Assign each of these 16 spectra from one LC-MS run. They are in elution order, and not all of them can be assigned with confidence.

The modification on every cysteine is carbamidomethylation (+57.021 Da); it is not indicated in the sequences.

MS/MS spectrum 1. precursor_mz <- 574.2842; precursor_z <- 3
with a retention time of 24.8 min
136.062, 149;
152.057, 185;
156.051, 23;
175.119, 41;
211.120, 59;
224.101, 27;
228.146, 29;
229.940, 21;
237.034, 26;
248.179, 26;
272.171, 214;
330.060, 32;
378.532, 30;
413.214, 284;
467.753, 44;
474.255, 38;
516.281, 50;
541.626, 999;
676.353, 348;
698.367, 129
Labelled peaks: 175.119 (y1), 211.120 (b2-NH3), 228.146 (b2), 272.171 (y2), 467.753 (b10^2+), 516.281 (b11^2+), 541.626 (precursor-H3PO4^3+), 676.353 (b15-H3PO4^2+), 698.367 (y15-H3PO4^2+)
Candidate sequences:
* ARPGGGGPQRPGPPS[+79.9663]PR, probability 0.90
Monoisotopic mass: 1719.8319 Da; Error: -0.6 ppm; Backbone bonds with an ion: 5 of 16; Organism: Homo sapiens; Observed mass: 1719.831 Da; Residues whose order the peaks leave open: A1-R2, P3-R10, G12-S15

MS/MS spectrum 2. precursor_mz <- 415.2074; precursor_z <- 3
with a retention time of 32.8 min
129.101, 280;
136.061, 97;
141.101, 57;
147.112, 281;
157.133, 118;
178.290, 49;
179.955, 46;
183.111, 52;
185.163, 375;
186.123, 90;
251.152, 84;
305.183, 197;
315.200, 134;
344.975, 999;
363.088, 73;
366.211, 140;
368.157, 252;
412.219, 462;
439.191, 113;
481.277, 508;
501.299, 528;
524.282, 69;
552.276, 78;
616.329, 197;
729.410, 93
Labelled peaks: none made
Candidate sequences: no peptide assigned
Observed mass: 1242.600 Da

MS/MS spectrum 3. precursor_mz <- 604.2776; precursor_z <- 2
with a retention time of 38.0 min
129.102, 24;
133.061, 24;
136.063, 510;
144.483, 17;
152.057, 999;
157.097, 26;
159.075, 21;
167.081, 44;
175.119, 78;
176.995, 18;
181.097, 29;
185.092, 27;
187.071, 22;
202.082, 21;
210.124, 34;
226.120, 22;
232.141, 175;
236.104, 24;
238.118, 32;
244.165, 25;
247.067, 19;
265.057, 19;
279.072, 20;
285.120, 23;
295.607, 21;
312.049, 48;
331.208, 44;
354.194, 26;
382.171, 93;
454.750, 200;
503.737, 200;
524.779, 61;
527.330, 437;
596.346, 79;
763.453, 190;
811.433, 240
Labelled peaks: none made
Candidate sequences: not identified
Observed mass: 1206.541 Da

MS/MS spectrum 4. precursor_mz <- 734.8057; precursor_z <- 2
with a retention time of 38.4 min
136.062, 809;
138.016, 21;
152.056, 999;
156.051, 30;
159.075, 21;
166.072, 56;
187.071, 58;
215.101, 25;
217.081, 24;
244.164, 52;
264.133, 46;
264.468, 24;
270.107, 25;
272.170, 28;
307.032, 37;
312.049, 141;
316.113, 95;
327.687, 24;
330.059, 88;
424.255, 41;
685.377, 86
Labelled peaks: 159.075 (a2), 187.071 (b2), 244.164 (y2), 316.113 (b3), 424.255 (y4-H3PO4)
Candidate sequences:
* ADEASELACPT[+79.9663]PK, probability 0.85
Monoisotopic mass: 1467.5953 Da; Error: +1.1 ppm; Backbone bonds with an ion: 3 of 12; Organism: Homo sapiens; Observed mass: 1467.597 Da; Residues whose order the peaks leave open: A1-D2, A4-T11, P12-K13

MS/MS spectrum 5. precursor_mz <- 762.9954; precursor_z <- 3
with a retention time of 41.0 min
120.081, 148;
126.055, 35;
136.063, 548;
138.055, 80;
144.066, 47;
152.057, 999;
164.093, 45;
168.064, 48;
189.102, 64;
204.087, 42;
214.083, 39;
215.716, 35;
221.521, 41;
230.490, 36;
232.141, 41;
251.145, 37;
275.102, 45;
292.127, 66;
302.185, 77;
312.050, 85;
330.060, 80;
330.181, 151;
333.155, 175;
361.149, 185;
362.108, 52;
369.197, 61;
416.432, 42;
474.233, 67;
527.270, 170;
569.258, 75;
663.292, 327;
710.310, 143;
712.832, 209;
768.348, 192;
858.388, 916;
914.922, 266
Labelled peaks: 120.081 (immonium F), 214.083 (b3-H3PO4), 232.141 (y2), 292.127 (YQ internal), 361.149 (b4-H3PO4), 369.197 (y3), 474.233 (b5-H3PO4), 527.270 (y5), 569.258 (y10^2+), 663.292 (y12^2+), 712.832 (y13^2+), 768.348 (y14-NH3^2+), 858.388 (y15^2+), 914.922 (y16^2+)
Candidate sequences:
* SGS[+79.9663]FIYQVSTHEQSESAHGR, probability 0.30
* S[+79.9663]GSFIYQVSTHEQSESAHGR, probability 0.30
* S[+79.9663]GSFLYQVSTHEQSESAHGR, probability 0.30
Observed mass: 2285.964 Da

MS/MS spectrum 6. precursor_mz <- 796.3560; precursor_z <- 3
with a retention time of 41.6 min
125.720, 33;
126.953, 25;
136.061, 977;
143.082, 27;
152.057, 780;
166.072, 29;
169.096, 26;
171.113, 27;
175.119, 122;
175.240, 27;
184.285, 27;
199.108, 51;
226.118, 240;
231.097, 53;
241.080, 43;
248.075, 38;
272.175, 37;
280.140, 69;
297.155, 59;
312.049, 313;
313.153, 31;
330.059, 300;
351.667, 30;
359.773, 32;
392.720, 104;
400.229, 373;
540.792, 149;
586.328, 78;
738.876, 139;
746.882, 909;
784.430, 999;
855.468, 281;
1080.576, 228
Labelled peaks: 175.119 (y1), 226.118 (GPA internal), 231.097 (a2), 241.080 (b2-H2O), 297.155 (PQA internal), 392.720 (y8^2+), 400.229 (y4), 540.792 (y11^2+), 586.328 (y6), 784.430 (y8), 855.468 (y9), 1080.576 (y11)
Candidate sequences:
* EEEGPAGEAAAS[+79.9663]QPQAPTSVPGAR, probability 0.90
Monoisotopic mass: 2386.0438 Da; Error: +1.0 ppm; Backbone bonds with an ion: 6 of 23; Organism: Homo sapiens; Observed mass: 2386.046 Da; Residues whose order the peaks leave open: E1-Q13, P14-Q15, P17-T18, S19-V20, P21-A23

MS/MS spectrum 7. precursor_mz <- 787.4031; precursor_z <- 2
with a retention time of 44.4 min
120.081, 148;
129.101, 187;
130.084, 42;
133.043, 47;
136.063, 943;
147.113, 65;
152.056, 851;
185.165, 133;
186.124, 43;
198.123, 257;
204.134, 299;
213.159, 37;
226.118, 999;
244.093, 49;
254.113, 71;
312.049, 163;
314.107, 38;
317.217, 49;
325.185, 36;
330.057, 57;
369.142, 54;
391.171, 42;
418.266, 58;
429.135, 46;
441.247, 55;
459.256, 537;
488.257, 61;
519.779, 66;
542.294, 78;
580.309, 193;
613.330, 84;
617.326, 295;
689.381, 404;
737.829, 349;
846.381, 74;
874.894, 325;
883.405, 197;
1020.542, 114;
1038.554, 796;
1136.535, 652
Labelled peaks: 129.101 (y1-H2O), 130.084 (y1-NH3), 147.113 (y1), 185.165 (a2), 213.159 (b2), 441.247 (y4-H2O), 459.256 (y4), 519.779 (y10-H3PO4^2+), 542.294 (y5-H3PO4), 613.330 (y6-H3PO4), 1038.554 (y10-H3PO4), 1136.535 (y10)
Candidate sequences:
* VLPQPTNLAT[+79.9663]PNTK, probability 0.85
Monoisotopic mass: 1572.7913 Da; Error: +0.2 ppm; Backbone bonds with an ion: 4 of 13; Organism: Homo sapiens; Observed mass: 1572.792 Da; Residues whose order the peaks leave open: V1-L2, P3-Q4, P5-T10, P11-T13

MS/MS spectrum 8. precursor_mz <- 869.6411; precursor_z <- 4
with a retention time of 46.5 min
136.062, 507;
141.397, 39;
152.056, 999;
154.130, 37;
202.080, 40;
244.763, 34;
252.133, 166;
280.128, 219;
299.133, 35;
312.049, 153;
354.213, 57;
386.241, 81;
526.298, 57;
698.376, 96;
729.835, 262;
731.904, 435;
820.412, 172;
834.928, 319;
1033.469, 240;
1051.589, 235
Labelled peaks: none made
Candidate sequences: unknown
Observed mass: 3474.535 Da

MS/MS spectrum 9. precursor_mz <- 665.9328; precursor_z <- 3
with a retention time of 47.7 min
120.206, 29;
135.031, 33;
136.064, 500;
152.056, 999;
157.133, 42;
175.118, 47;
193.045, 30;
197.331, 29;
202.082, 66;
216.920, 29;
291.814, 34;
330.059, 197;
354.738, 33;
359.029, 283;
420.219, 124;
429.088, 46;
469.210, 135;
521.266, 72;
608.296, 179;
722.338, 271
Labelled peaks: 175.118 (y1), 420.219 (y4), 521.266 (y5), 608.296 (y6), 722.338 (y7)
Candidate sequences:
* [-17.0265]-QS[+79.9663]LTHGSS[+79.9663]GYINSTGSTR, probability 0.15
* [-17.0265]-QSLTHGS[+79.9663]S[+79.9663]GYINSTGSTR, probability 0.10
* [-17.0265]-QS[+79.9663]LTHGS[+79.9663]SGYINSTGSTR, probability 0.10
* [-17.0265]-QSLTHGS[+79.9663]SGY[+79.9663]INSTGSTR, probability 0.10
Observed mass: 1994.777 Da

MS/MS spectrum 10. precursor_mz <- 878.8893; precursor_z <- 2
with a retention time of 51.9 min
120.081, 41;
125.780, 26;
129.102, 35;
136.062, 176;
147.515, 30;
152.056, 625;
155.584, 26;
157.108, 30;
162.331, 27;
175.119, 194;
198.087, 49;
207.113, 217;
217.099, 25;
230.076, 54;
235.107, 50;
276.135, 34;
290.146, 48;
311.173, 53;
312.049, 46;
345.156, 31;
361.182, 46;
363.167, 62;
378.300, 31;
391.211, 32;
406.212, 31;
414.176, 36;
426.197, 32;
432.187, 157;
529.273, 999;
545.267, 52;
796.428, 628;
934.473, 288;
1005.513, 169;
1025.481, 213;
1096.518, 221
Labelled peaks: 120.081 (immonium F), 157.108 (y1-H2O), 175.119 (y1), 207.113 (a2), 217.099 (b2-H2O), 235.107 (b2), 276.135 (FQ internal), 290.146 (y2), 345.156 (b3-H2O), 361.182 (y3), 363.167 (b3), 432.187 (b4-H2O), 529.273 (y5), 545.267 (b5-H2O), 796.428 (y8), 1025.481 (y10-H3PO4), 1096.518 (y11-H3PO4)
Candidate sequences:
* SFQSLACS[+79.9663]PGLPAADR, probability 0.98
Monoisotopic mass: 1755.7651 Da; Error: -0.6 ppm; Backbone bonds with an ion: 7 of 15; Organism: Homo sapiens; Observed mass: 1755.764 Da; Residues whose order the peaks leave open: S1-F2, S4-S8, P9-L11, P12-A13

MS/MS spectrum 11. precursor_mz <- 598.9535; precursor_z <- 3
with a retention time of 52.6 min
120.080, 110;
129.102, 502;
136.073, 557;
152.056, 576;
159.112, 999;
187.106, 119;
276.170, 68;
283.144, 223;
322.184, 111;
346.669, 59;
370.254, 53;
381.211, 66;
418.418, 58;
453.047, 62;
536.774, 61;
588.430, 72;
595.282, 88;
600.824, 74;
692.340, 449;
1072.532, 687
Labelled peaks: 120.080 (immonium F), 136.073 (immonium Y), 159.112 (a2), 187.106 (b2), 276.170 (FK internal), 322.184 (y2), 346.669 (y6^2+), 536.774 (y10-H3PO4^2+), 595.282 (y5), 600.824 (y11-H3PO4^2+), 692.340 (y6), 1072.532 (y10-H3PO4)
Candidate sequences:
* SVYFKPSLT[+79.9663]PSGEFR, probability 0.50
* SVYFKPS[+79.9663]LTPSGEFR, probability 0.40
Organism: Homo sapiens; Observed mass: 1793.839 Da

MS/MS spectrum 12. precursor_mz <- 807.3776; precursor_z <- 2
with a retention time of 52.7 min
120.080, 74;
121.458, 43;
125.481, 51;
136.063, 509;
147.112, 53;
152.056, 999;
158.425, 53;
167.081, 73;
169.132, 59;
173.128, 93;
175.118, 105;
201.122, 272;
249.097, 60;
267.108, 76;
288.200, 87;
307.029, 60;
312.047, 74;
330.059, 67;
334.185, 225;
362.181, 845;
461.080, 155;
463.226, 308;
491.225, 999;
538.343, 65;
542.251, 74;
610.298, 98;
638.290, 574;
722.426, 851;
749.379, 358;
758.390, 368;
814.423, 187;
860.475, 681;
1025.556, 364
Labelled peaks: 120.080 (immonium F), 175.118 (y1), 249.097 (HE-H2O internal), 267.108 (HE internal), 288.200 (y2), 334.185 (a3), 362.181 (b3), 463.226 (a4), 491.225 (b4), 538.343 (y4), 610.298 (a5), 638.290 (b5), 722.426 (y6), 758.390 (precursor-H3PO4^2+), 1025.556 (y9-H3PO4)
Candidate sequences:
* [-17.0265]-QLHEFSS[+79.9663]PSHLLR, probability 0.75
* [-17.0265]-QLHEFS[+79.9663]SPSHLLR, probability 0.20
Organism: Homo sapiens; Observed mass: 1612.741 Da

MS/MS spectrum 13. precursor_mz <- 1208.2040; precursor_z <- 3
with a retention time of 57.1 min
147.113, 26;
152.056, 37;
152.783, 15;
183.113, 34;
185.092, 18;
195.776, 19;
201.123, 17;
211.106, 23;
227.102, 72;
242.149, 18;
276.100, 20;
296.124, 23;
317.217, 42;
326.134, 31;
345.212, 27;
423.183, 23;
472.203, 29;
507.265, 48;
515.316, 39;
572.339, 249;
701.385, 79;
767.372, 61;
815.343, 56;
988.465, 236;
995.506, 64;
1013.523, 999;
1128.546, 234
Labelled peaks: 147.113 (y1), 185.092 (PS internal), 201.123 (a2), 211.106 (b2-H2O), 227.102 (PE internal), 242.149 (LQ internal), 276.100 (QM[+15.9949] internal), 317.217 (y3), 326.134 (b3-H2O), 423.183 (b4-H2O), 472.203 (PSTGE internal), 507.265 (y10^2+), 515.316 (y5), 572.339 (y6), 701.385 (y7), 815.343 (b8), 995.506 (y10-H2O), 1013.523 (y10), 1128.546 (y11)
Candidate sequences:
* EVDPSTGELQSLQM[+15.9949]PESEGPS[+79.9663]SLDPSQEGPTGLK, probability 0.15
* EVDPSTGELQSLQM[+15.9949]PESEGPSS[+79.9663]LDPSQEGPTGLK, probability 0.15
* EVDPSTGELQSLQM[+15.9949]PES[+79.9663]EGPSSLDPSQEGPTGLK, probability 0.15
* EVDPSTGELQS[+79.9663]LQM[+15.9949]PESEGPSSLDPSQEGPTGLK, probability 0.10
Observed mass: 3621.590 Da

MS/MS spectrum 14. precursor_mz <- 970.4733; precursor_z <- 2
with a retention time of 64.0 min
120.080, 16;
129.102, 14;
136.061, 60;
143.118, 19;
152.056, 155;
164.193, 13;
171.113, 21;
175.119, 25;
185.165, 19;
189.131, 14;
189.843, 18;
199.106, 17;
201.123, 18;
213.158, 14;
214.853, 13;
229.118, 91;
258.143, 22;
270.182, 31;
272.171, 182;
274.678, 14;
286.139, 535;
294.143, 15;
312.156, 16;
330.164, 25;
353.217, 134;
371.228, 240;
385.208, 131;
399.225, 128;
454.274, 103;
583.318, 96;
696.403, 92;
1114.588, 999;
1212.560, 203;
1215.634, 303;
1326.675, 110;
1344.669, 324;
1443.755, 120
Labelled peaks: 143.118 (GL-CO internal), 171.113 (GL internal), 175.119 (y1), 185.165 (LV-CO internal), 199.106 (TP internal), 201.123 (a2), 213.158 (LV internal), 229.118 (b2), 258.143 (a3), 270.182 (GLV internal), 272.171 (y2), 286.139 (b3), 312.156 (VET-H2O internal), 330.164 (VET internal), 371.228 (a4), 385.208 (DGLV internal), 399.225 (b4), 454.274 (y4-H3PO4), 583.318 (y5-H3PO4), 696.403 (y6-H3PO4), 1114.588 (y10-H3PO4), 1212.560 (y10), 1215.634 (y11-H3PO4), 1344.669 (y12-H3PO4), 1443.755 (y13-H3PO4)
Candidate sequences:
* LDGLVETPTGYIES[+79.9663]LPR, probability 0.99
Monoisotopic mass: 1938.9340 Da; Error: -1.0 ppm; Backbone bonds with an ion: 6 of 16; Organism: Homo sapiens; Observed mass: 1938.932 Da; Residues whose order the peaks leave open: L1-D2, V5-T7, P8-L15

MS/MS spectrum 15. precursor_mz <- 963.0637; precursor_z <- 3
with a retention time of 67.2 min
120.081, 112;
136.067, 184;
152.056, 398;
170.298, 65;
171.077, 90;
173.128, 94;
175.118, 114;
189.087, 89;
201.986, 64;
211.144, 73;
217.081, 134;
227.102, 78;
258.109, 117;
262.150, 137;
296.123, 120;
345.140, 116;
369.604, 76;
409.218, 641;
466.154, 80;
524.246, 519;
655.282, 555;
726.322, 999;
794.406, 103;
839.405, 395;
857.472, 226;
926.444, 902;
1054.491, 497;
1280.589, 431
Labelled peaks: 120.081 (immonium F), 175.118 (y1), 189.087 (a2), 217.081 (b2), 227.102 (PE internal), 258.109 (EQ internal), 262.150 (y2), 345.140 (b3), 409.218 (y3), 524.246 (y4), 655.282 (y5), 726.322 (y6), 839.405 (y7), 926.444 (y8), 1054.491 (y9), 1280.589 (y11)
Candidate sequences:
* SEQSSMSIEFGQES[+79.9663]PEQSLAMDFSR, probability 0.55
* SEQS[+79.9663]SMSIEFGQESPEQSLAMDFSR, probability 0.15
* SEQSS[+79.9663]MSIEFGQESPEQSLAMDFSR, probability 0.15
* SEQSSMS[+79.9663]IEFGQESPEQSLAMDFSR, probability 0.10
Organism: Homo sapiens; Observed mass: 2886.169 Da

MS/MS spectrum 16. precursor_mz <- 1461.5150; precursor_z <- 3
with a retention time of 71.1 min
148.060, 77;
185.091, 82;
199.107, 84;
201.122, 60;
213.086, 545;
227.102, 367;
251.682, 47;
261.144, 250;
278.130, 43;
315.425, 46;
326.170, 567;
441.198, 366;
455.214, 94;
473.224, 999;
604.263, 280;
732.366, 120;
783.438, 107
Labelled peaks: 148.060 (y1), 185.091 (PD-CO internal), 199.107 (PE-CO internal), 213.086 (PD internal), 227.102 (PE internal), 261.144 (y2), 326.170 (DLP internal), 441.198 (PEVD internal), 455.214 (y4-H2O), 473.224 (y4), 604.263 (y5), 732.366 (y6)
Candidate sequences:
* FS[+79.9663]EM[+15.9949]MNNMGGDEDVDLPEVDGADDDSQDS[+79.9663]DDEKMPDLE, probability 0.15
* FSEM[+15.9949]MNNMGGDEDVDLPEVDGADDDS[+79.9663]QDS[+79.9663]DDEKMPDLE, probability 0.10
* FS[+79.9663]EM[+15.9949]MNNMGGDEDVDLPEVDGADDDS[+79.9663]QDSDDEKMPDLE, probability 0.10
* FS[+79.9663]EMM[+15.9949]NNMGGDEDVDLPEVDGADDDS[+79.9663]QDSDDEKMPDLE, probability 0.10
Observed mass: 4381.523 Da

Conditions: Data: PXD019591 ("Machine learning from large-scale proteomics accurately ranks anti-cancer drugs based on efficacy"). In terms of species, the sample is from Homo sapiens. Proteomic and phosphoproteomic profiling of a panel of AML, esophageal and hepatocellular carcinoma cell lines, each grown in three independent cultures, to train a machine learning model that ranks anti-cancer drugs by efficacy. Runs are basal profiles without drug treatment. Recorded for this sample: material: cancer cell line. Proteolysis was carried out with trypsin. MS/MS acquired on Q Exactive Plus.